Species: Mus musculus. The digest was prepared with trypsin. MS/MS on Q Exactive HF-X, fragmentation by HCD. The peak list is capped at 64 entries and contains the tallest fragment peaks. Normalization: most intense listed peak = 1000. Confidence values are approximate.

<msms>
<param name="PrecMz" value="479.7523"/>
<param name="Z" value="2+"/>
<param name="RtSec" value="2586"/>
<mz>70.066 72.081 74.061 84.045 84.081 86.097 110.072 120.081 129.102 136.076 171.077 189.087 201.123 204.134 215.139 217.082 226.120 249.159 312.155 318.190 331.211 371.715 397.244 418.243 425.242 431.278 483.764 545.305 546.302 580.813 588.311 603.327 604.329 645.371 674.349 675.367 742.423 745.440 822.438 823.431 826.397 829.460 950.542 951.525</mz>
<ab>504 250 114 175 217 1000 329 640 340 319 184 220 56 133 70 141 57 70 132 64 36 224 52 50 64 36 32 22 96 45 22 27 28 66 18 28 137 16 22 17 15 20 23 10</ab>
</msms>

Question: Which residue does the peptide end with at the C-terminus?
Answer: Residue: lysine (K).

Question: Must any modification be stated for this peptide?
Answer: Yes. Modification list: a heavy SILAC label on K8.

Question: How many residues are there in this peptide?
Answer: Peptide length = 8 residues.

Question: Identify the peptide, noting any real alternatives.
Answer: TDPVDIYK(+8)
Match confidence: 0.99

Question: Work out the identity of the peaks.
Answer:
| m/z | ion |
|---|---|
| 318.190 | y2 +YK(+8) |
| 431.278 | y3 +I |
| 546.302 | y4 +D |
| 645.371 | y5 +V |
| 742.423 | y6 +P |
| 371.715 | y6^2 |
| 217.082 | b2 +TD |
| 74.061 | a1 |
| 189.087 | a2 |
| 312.155 | internal DPV |
| 425.242 | internal PVDI |
| 70.066 | imm P |
| 72.081 | imm V |
| 86.097 | imm L/I |
| 136.076 | imm Y |

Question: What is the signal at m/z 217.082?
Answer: The signal at m/z 217.082 corresponds to b2, namely the first 2 residues (TD), charge 1+.